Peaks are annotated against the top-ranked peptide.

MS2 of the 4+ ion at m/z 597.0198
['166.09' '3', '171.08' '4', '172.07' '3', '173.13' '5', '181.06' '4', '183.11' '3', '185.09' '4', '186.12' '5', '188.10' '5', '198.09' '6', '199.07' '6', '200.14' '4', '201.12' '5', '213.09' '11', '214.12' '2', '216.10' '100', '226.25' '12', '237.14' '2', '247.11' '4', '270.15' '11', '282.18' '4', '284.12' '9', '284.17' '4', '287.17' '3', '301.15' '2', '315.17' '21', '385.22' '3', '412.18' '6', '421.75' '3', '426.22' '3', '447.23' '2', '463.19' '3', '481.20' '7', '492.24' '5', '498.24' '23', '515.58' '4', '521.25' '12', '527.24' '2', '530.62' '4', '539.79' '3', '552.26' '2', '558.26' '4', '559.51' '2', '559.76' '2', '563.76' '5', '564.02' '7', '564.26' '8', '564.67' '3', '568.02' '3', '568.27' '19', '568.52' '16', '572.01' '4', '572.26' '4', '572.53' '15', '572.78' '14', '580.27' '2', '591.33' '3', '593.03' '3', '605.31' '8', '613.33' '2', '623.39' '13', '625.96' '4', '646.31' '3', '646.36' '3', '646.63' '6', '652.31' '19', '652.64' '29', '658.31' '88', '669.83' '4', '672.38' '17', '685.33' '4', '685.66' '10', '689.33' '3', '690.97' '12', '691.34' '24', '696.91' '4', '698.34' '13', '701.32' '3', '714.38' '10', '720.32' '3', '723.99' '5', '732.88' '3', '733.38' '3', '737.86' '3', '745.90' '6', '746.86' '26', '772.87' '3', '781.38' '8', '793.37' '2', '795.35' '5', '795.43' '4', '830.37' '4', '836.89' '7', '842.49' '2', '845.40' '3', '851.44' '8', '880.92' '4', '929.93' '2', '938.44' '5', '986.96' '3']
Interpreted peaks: y2 (284.17), y3 (385.22), y5 (613.33), y6 (714.38), y7 (851.44), y7++ (426.22), y9++ (539.79), y10++ (605.31), y11++ (669.83), y12++ (698.34), y13++ (746.86), y13+++ (498.24), y14++ (830.37), y18+++ (690.97), y19+++ (723.99), b2 (216.10), b3 (315.17), b5 (527.24), y12-H2O++ (689.33), y13-H2O++ (737.86), y14-H3PO4++ (781.38), y15-H3PO4++ (845.40), y16-H3PO4++ (880.92), y17-H3PO4++ (938.44), y18-H3PO4++ (986.96), b2-H2O (198.09), b2-NH3 (199.07), b6-H2O (580.27), a2 (188.10), a3 (287.17), precursor-H3PO4++++ (572.53), int PDA (284.12), int PDAQ (412.18), precursor-H3PO4++++ iso1 (572.78)
Proposed peptides: {"TNVPDAQS(ph)PGEMNLHTVETHK": 0.99}
Precursor mass error: +1.4 ppm | Share of listed intensity explained: 42% | Order not shown by the fragments: T1-N2, P4-D5, A6-Q7, N13-L14, V17-E18, H20-K21

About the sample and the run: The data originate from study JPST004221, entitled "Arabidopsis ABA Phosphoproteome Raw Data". The origin of the sample is Arabidopsis thaliana. Experimental condition: strain: Col-0; genotype: wild type; material: shoot; treatment: abscisic acid (ABA); dose: 50 µM; time: 90 min; extract: phosphopeptide enrichment (HAMMOC). The proteins were cleaved with trypsin. MS instrument: Q Exactive | fragmentation: HCD.